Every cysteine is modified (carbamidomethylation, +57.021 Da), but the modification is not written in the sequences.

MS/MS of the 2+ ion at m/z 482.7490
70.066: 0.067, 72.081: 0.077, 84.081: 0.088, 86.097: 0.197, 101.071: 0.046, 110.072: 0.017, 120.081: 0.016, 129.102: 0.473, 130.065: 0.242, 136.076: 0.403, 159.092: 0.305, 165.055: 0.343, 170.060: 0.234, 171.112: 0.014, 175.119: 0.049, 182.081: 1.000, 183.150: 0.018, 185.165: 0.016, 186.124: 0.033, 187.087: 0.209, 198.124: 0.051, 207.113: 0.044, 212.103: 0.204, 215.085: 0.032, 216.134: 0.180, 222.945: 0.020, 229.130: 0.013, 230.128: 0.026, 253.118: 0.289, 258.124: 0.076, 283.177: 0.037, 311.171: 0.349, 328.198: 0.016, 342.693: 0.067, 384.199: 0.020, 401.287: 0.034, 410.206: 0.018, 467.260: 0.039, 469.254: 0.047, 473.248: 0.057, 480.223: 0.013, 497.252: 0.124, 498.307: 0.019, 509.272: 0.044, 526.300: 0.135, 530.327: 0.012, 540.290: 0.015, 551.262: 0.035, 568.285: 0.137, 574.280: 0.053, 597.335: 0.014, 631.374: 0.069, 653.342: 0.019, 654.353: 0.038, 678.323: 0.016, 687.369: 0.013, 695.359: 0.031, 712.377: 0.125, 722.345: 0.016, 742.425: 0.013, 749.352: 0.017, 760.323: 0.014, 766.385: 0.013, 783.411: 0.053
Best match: SKPNVWAY 95%
Chemical formula: C46H65N11O12 | Bond coverage: 4 of 7 | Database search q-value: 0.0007 | Observed mass: 963.483 Da | Specificity: one end was not made by the enzyme
Peaks accounted for: y1 at 182.081 | y2 at 253.118 | b2 at 216.134 | b5 at 526.300 | b6 at 712.377 | b7 at 783.411 | b2-H2O at 198.124 | b4-NH3 at 410.206 | b5-NH3 at 509.272 | b7-NH3 at 766.385 | a5 at 498.307 | int PN at 212.103 | int WA-CO at 230.128 | int WA at 258.124 | int PNV at 311.171 | int PNVW at 497.252 | int PNVWA at 568.285 | immonium P at 70.066 | immonium V at 72.081 | immonium K-NH3 at 84.081 | immonium Y at 136.076 | immonium W at 159.092

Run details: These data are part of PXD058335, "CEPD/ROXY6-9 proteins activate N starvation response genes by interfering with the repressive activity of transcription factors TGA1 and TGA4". Sample from Arabidopsis thaliana. Conditions of this sample: strain: Col-0; material: root; treatment: biotin 150 µM, 1 h; extract: streptavidin pull-down of biotinylated proteins. The protein sample was treated with trypsin for digestion. Spectra from Q Exactive HF. Note that fragments of known charge are reported as if singly charged.